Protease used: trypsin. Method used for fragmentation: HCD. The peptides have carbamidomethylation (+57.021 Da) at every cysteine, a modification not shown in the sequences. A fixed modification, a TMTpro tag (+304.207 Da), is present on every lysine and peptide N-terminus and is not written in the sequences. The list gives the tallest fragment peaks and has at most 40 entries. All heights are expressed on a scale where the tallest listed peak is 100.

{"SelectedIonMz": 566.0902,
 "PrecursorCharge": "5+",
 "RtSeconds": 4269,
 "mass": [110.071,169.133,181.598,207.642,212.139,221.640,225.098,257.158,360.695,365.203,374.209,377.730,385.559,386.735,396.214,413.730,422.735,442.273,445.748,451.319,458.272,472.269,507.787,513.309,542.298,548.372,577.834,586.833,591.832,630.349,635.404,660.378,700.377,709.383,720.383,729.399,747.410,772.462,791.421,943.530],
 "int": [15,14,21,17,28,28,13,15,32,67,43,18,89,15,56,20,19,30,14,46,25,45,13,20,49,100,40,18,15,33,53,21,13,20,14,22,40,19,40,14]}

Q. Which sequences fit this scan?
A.
- HAFSPVAS[Phospho]VESASGETLHSPK [high]

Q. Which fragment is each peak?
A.
110.07: Imm-H
221.64: b1 2+
225.10: HS internal
257.16: b2 2+
365.20: b4-H2O 2+
374.21: b4 2+
377.73: y4-H2O 2+
386.74: y4 2+
413.73: b5-H2O 2+
422.74: b5 2+
442.27: b1
451.32: y1
472.27: b6 2+
507.79: b7 2+
513.31: b2
542.30: b8-H3PO4 2+
548.37: y2
586.83: y8 2+
591.83: b9-H3PO4 2+
630.35: y9 2+
635.40: y3
660.38: b3
700.38: y11-H2O 2+
709.38: y11 2+
729.40: b4-H2O
747.41: b4
772.46: y4
943.53: b6

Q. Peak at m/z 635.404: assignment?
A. m/z 635.404 is assigned as y3, that is, the last 3 residues (SPK), charge 1+.